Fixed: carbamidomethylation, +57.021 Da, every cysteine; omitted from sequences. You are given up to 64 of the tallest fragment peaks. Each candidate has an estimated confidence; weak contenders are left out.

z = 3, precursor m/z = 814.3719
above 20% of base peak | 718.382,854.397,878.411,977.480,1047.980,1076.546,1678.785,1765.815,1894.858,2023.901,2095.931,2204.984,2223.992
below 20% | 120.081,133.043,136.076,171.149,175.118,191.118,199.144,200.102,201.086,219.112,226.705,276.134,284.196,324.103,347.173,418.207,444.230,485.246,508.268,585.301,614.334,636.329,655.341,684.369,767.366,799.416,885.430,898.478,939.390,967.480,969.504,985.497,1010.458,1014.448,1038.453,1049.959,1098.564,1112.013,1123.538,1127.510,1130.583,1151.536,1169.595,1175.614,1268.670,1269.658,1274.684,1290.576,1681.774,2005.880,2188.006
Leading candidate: unidentified

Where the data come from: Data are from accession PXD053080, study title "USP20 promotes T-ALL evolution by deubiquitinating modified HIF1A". The sample analysed here came from Homo sapiens. The study asks which substrates the deubiquitinase USP20 binds in T-cell acute lymphoblastic leukemia, with HIF1A as the candidate. enzyme=trypsin. Acquisition instrument: Orbitrap Exploris 480. Peaks come from MaxQuant's processed lists, in which most multiply charged fragments are given as 1+.